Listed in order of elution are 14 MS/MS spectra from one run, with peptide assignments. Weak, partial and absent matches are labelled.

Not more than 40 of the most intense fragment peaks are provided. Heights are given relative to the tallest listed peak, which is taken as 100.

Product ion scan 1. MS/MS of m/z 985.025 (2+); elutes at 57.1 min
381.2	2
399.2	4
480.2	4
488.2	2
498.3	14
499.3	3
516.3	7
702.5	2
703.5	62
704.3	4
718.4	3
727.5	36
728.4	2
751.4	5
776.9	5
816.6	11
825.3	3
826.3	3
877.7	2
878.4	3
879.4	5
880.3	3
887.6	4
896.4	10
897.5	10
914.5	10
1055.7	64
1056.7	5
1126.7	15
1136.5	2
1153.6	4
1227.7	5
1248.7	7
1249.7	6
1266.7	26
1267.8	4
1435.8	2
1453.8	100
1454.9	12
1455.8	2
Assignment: NTNSVPETAPAAIPETK(+229.16)
Match probability: 99%
Explained intensity: 92%
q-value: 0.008
From protein: Double-stranded RNA-specific adenosine deaminase (ADAR, P55265)
Interpreted peaks:
mz,ion
1453.8,y_12
1055.7,y_8
703.5,y_4
727.5,y_12^2
1266.7,b_13
1126.7,y_9
498.3,b_5-18
1454.9,y_12 13C
816.6,y_5
914.5,b_9
897.5,b_9-17
896.4,b_9-18
1248.7,b_13-18
516.3,b_5
1227.7,y_10
1056.7,y_8 13C
776.9,y_13^2
704.3,y_4 13C
1153.6,b_12
887.6,y_6
399.2,b_4-18
1267.8,b_13 13C
826.3,b_8-17
825.3,b_8-18
718.4,y_12-18^2
1435.8,y_12-18
1136.5,b_12-17
488.2,a_5

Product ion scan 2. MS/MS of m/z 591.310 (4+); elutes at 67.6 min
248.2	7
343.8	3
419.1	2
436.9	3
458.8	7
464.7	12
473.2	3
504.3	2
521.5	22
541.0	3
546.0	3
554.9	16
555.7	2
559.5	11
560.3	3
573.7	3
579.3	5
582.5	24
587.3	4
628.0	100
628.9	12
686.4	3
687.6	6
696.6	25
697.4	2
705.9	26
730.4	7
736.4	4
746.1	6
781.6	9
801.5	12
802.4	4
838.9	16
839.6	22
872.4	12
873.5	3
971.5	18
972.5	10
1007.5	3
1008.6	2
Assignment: unknown

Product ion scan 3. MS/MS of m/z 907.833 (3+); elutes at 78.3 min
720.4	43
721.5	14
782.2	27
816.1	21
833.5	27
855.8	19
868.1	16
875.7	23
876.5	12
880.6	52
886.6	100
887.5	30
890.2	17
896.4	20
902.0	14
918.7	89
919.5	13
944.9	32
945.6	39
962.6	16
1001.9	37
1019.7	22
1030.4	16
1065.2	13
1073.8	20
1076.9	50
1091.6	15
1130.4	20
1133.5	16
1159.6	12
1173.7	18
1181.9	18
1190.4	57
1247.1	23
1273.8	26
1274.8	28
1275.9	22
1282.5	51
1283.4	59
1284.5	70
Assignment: (+229.16)-ININSDSGENK(+229.16)EEIGSLSK(+229.16)
Match probability: 99%
Explained intensity: 64%
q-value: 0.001
From protein: STE20-like serine/threonine-protein kinase (SLK, Q9H2G2)
Termini: one end was not made by the enzyme
Interpreted peaks:
mz,ion
886.6,b_6
918.7,y_13^2
1190.4,y_18^2
880.6,b_12^2
1076.9,y_16^2
720.4,y_5
1001.9,b_14^2
944.9,b_13^2
887.5,b_6 13C
833.5,y_6
782.2,y_10^2
1273.8,b_10
1019.7,y_15^2
816.1,b_11^2
1073.8,b_16^2
1130.4,b_17^2
1173.7,b_18^2
1030.4,b_15^2 or b_8
962.6,y_7
1133.5,y_17^2
1091.6,y_8
902.0,prec-18^3
721.5,y_5 13C
1159.6,b_9

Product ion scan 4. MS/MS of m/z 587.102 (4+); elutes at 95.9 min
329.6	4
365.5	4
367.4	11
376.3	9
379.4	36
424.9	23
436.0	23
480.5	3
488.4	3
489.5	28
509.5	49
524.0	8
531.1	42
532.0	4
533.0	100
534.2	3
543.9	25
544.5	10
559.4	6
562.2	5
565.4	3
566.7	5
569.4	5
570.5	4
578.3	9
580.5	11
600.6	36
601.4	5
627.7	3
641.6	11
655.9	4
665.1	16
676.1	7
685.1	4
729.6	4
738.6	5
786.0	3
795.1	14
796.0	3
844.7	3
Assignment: (+229.16)-K(+229.16)AVLFC(+47.98)LSEDK(+229.16)K(+229.16)
Match probability: 85%
Explained intensity: 64%
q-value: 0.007
From protein: Cofilin-1 (CFL1, P23528)
Interpreted peaks:
mz,ion
533.0,y_5^2
509.5,b_5^2
379.4,b_3^2
489.5,y_4^2
436.0,b_4^2
424.9,y_3^2
665.1,y_7^2
795.1,y_9^2
367.4,y_2^2
641.6,b_7^2
580.5,y_6-18^2
376.3,y_1
559.4,a_1
738.6,y_8^2
685.1,b_8^2
844.7,y_10^2

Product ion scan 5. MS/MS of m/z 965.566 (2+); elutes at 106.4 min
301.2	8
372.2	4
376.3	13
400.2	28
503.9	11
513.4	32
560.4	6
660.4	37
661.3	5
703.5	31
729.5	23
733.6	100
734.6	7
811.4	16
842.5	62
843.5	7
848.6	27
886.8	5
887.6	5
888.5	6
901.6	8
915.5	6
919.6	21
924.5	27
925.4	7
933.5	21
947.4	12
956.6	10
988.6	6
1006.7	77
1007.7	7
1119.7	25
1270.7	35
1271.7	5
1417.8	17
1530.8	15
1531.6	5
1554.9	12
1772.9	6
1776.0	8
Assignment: (+229.16)-AVIFC(+47.98)LSADK(+229.16)K(+229.16)
Match probability: 90%
Explained intensity: 75%
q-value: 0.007
From protein: Destrin (DSTN, P60981)
Interpreted peaks:
mz,ion
733.6,y_2
1006.7,y_5
660.4,b_4
1270.7,y_7
513.4,b_3
400.2,b_2
848.6,y_3
924.5,b_6
1119.7,y_6
919.6,y_4
1417.8,y_8
811.4,b_5
1530.8,y_9
376.3,y_1
1554.9,b_10
503.9,y_5^2
956.6,prec-18^2
901.6,y_4-18
301.2,b_1
1007.7,y_5 13C
734.6,y_2 13C
925.4,b_6 13C
988.6,y_5-18
560.4,y_6^2
1271.7,y_7 13C
1531.6,y_9 13C
661.3,b_4 13C
372.2,a_2

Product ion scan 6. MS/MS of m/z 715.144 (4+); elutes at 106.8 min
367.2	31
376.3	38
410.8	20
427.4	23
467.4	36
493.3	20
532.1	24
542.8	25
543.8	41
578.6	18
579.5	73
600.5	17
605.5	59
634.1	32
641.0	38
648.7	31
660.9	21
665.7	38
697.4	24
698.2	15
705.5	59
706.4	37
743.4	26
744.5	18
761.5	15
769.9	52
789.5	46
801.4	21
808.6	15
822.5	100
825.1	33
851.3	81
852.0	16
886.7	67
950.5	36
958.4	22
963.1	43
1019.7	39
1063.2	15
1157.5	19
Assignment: (+229.16)-GIVDQ(+0.98)SQQAYQEAFEISK(+229.16)K(+229.16)
Match probability: 80%
Competing matches: (+229.16)-GIVDQSQ(+0.98)QAYQEAFEISK(+229.16)K(+229.16) 10%
From protein: 14-3-3 protein zeta/delta (YWHAZ, P63104)
Interpreted peaks, taking the likeliest candidate:
mz,ion
851.3,y_10^2
579.5,b_9^2
886.7,y_11^2
705.5,y_8^2
605.5,y_6^2
769.9,y_9^2
789.5,b_12^2
963.1,b_15^2
1019.7,b_16^2
641.0,y_7^2
376.3,y_1
950.5,y_12^2
467.4,y_4^2
825.1,b_13^2
634.1,y_12^3
743.4,b_5
532.1,y_5^2
958.4,b_7
660.9,b_10^2
410.8,y_3^2
1157.5,b_9
1063.2,b_17^2

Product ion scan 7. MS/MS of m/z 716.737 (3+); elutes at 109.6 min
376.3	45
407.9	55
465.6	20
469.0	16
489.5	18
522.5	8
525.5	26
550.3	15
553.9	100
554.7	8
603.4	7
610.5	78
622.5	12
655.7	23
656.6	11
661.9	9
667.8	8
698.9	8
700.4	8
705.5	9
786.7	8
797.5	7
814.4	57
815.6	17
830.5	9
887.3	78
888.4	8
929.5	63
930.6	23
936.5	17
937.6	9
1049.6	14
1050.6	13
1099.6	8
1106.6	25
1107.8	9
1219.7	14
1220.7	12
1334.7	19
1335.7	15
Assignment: (+229.16)-ELYTEALGIDPNNIK(+229.16)
Match probability: 99%
Explained intensity: 81%
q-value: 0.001
From protein: DnaJ homolog subfamily C member 7 (DNAJC7, Q99615)
Termini: one end was not made by the enzyme
Interpreted peaks:
mz,ion
553.9,b_8^2
887.3,b_14^2
610.5,b_9^2
929.5,y_6
814.4,y_5
407.9,y_5^2
376.3,y_1
525.5,b_7^2
1106.6,b_8
930.6,y_6 13C
1334.7,b_10
489.5,y_2
936.5,b_6
469.0,b_6^2
1335.7,b_10 13C
550.3,y_8^2
1219.7,b_9
1049.6,b_7
1220.7,b_9 13C
937.6,b_6 13C
667.8,b_10^2
700.4,y_4-17
1099.6,y_8
603.4,y_3
797.5,y_5-17

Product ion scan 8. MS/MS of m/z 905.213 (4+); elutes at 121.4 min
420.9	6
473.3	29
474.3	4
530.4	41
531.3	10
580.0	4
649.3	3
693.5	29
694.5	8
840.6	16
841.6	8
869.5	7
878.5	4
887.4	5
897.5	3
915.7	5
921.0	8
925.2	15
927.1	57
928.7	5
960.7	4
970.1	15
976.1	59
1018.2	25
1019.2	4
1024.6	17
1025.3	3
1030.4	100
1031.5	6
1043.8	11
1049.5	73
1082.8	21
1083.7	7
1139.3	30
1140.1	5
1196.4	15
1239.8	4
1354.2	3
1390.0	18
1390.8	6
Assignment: (+229.16)-QLEN(+0.98)SLNEFGEK(+229.16)WELNSGDGAFYGPK(+229.16)
Match probability: 45%
Competing matches: (+229.16)-Q(+0.98)LENSLNEFGEK(+229.16)WELNSGDGAFYGPK(+229.16) 35%; (+229.16)-QLENSLN(+0.98)EFGEK(+229.16)WELNSGDGAFYGPK(+229.16) 10%
From protein: Threonine--tRNA ligase 1, cytoplasmic (TARS1, P26639)
Interpreted peaks, taking the likeliest candidate:
mz,ion
530.4,y_3
1139.3,b_15^2
693.5,y_4
473.3,y_2
1018.2,b_13^2
1082.8,b_14^2
1390.0,b_21^2
840.6,y_5
925.2,b_12^2
1196.4,b_16^2
531.3,y_3 13C
841.6,y_5 13C
694.5,y_4 13C
420.9,y_5^2
915.7,b_6
474.3,y_2 13C
1239.8,b_17^2
897.5,b_6-18
1354.2,b_20^2

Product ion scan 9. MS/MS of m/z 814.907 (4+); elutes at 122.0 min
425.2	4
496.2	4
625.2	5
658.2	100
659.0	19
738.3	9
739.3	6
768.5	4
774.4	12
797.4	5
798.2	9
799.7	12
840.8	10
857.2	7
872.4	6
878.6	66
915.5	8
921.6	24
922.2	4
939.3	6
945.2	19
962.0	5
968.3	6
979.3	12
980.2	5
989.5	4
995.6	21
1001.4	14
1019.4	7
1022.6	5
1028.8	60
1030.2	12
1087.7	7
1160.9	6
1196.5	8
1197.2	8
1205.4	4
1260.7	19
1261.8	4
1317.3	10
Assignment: (+229.16)-SSILLDVK(+229.16)PWDDETDM(+15.99)AQLEAC(+47.98)VR
Match probability: 35%
Interpreted peaks:
mz,ion
658.2,b_8^2
979.3,b_13^2
799.7,b_10^2
738.3,y_6
1196.5,b_17^2
857.2,b_11^2
1160.9,b_16^2
739.3,y_6 13C
625.2,y_5
496.2,y_4
425.2,y_3

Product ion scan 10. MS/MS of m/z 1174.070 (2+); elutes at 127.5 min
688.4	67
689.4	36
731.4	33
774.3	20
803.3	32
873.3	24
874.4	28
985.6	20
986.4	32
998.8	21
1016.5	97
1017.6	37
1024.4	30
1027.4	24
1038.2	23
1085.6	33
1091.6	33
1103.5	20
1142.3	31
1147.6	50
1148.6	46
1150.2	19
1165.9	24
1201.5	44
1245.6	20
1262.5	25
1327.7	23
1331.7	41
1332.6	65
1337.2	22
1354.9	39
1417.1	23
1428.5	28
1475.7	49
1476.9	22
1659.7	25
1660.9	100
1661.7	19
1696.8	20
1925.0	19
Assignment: (+229.16)-DQ(+0.98)QEAALVDMVNDGVEDLR
Match probability: 45%
Competing matches: (+229.16)-DQQ(+0.98)EAALVDMVNDGVEDLR 40%
From protein: Glutathione S-transferase P (GSTP1, P09211)
Interpreted peaks, taking the likeliest candidate:
mz,ion
1016.5,y_9
688.4,y_6
1147.6,y_10
1331.7,b_10
1017.6,y_9 13C
689.4,y_6 13C
1085.6,b_8
731.4,b_4
986.4,b_7
803.3,y_7
1659.7,b_13
1262.5,y_11
1165.9,prec-17^2
873.3,b_6
774.3,a_5
1245.6,y_11-17

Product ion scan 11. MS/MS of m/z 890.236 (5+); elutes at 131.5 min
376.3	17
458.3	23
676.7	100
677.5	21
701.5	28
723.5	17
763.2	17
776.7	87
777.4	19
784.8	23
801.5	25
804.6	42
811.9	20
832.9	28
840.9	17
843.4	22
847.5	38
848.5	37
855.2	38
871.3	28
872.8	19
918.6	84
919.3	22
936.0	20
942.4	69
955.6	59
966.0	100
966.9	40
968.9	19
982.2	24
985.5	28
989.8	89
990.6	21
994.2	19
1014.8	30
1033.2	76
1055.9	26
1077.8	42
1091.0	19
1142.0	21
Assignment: (+229.16)-VDIDEFDENK(+229.16)FVDEQEEAAAAAAEPGPDPSEVDGLLR isolated at M+1
Match probability: 85%
Explained intensity: 34%
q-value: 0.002
From protein: Actin-related protein 2/3 complex subunit 5-like protein (ARPC5L, Q9BPX5)
Interpreted peaks:
mz,ion
676.7,y_13^2
776.7,y_15^2
918.6,y_19^2
955.6,b_12^2
1077.8,b_14^2
847.5,y_17^2
985.5,y_9
801.5,y_7 or b_5
458.3,y_4
811.9,y_16^2

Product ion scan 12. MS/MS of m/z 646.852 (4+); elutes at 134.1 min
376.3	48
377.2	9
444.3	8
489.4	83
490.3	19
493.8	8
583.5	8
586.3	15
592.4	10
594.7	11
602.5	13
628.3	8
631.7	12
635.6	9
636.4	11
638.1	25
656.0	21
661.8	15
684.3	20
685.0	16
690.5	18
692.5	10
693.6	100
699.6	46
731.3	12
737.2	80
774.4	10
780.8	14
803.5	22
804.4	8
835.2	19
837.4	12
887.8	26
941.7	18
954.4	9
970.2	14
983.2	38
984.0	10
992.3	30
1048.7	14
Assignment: (+229.16)-MLVDDIGDVTITNDGATILK(+229.16) with a sodium ion in place of a proton (+21.982 Da); the site is not settled
Match probability: 40%
Interpreted peaks:
mz,ion
489.4,y_2
376.3,y_1
699.6,y_11^2
983.2,b_17-18^2
992.3,b_17^2
803.5,b_5
835.2,y_14^2
490.3,y_2 13C
941.7,b_16^2
1048.7,b_18^2
602.5,y_3
592.4,y_9^2
692.5,b_11-18^2
774.4,y_5
377.2,y_1 13C
804.4,b_5 13C

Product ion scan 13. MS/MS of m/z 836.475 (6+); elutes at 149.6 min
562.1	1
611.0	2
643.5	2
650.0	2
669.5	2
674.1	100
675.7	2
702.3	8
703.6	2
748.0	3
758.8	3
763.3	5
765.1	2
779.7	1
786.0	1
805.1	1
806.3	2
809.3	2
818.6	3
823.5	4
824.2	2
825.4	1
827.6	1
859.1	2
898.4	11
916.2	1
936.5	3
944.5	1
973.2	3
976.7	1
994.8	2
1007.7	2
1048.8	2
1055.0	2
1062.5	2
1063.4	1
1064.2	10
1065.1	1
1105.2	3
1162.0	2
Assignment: (+229.16)-K(+229.16)DGNASGTTLLEALDC(+47.98)ILPPTRPTDK(+229.16)PLRLPLQDVYK(+229.16)
Match probability: 35%
Interpreted peaks:
mz,ion
674.1,a_2
898.4,y_19^3
702.3,b_2 or b_10^2
823.5,b_12^2
973.2,b_15^2
1105.2,b_17^2
994.8,y_6

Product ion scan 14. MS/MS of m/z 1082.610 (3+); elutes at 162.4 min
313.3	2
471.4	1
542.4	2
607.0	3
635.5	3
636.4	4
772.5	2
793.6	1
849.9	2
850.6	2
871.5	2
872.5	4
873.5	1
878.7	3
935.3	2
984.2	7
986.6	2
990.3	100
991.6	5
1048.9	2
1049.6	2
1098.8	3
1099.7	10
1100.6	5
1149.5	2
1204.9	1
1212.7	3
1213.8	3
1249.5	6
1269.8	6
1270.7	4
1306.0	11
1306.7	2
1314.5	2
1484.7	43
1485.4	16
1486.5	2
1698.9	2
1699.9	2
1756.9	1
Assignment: (+229.16)-TITDVINIGIGGSDLGPLMVTEALK(+229.16)PY
Match probability: 90%
Explained intensity: 78%
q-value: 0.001
From protein: Glucose-6-phosphate isomerase (GPI, P06744)
Termini: one end was not made by the enzyme
Interpreted peaks:
mz,ion
990.3,b_25^3
1484.7,b_25^2
1306.0,b_24^2
1099.7,b_8
1269.8,b_10
1249.5,b_23^2
1100.6,b_8 13C
1270.7,b_10 13C
636.4,y_3
872.5,b_6
1098.8,b_20^2
1213.8,b_22^2
878.7,b_16^2
635.5,b_10^2
849.9,b_15^2
986.6,b_7
1698.9,b_15
1699.9,b_15 13C
873.5,b_6 13C

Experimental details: The analysed material came from Homo sapiens. The sample: fraction: 5. Cleavage enzyme: trypsin. MS instrument: Orbitrap Fusion Lumos | fragmentation: CID. Fragments were measured at unit resolution, so match them within 0.5 m/z.